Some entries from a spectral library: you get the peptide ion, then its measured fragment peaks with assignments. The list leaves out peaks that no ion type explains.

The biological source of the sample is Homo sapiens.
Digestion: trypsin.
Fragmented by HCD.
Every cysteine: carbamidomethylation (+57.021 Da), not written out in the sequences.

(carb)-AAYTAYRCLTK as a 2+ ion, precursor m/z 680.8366
115.050(42) "b1";129.102(47) "y1-H2O";130.086(26) "y1-NH3";136.076(100) "Imm-Y";147.113(53) "y1";186.087(58) "b2";
248.161(34) "y2";349.150(22) "b3";432.188(14) "b4-H2O";506.766(16) "y8^2+";588.296(30) "y9^2+";623.816(16) "y10^2+";
672.330(20) "precursor-NH3^2+";840.444(37) "y6";911.475(58) "y7";1012.525(86) "y8";1113.511(24) "b9";1175.588(21) "y9";
1214.564(16) "b10"
Estimated confidence: 99%

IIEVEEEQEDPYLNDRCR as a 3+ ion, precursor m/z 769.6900
175.119(10) "y1";199.181(80) "a2";201.124(9) "int(EV-CO)";215.140(5) "int(IE-CO)";227.176(40) "b2";229.118(7) "int(EV)";
243.134(10) "int(IE)";259.092(5) "int(EE)";356.218(24) "b3";491.251(14) "y3";547.264(100) "y8^2+";604.782(7) "y9^2+";
669.296(5) "y10^2+";733.327(10) "y11^2+";797.849(14) "y12^2+";853.365(5) "y13-H2O^2+";862.373(16) "y13^2+";917.890(6) "y14-H2O^2+";
918.389(7) "y14-H2O^2+ isotope";926.893(25) "y14^2+";976.429(24) "y15^2+";1031.946(15) "y16-H2O^2+";1040.947(53) "y16^2+";1075.505(8) "y8-H2O";
1076.502(14) "y8-NH3";1093.522(28) "y8";1097.494(7) "y17^2+"
Estimated confidence: 99%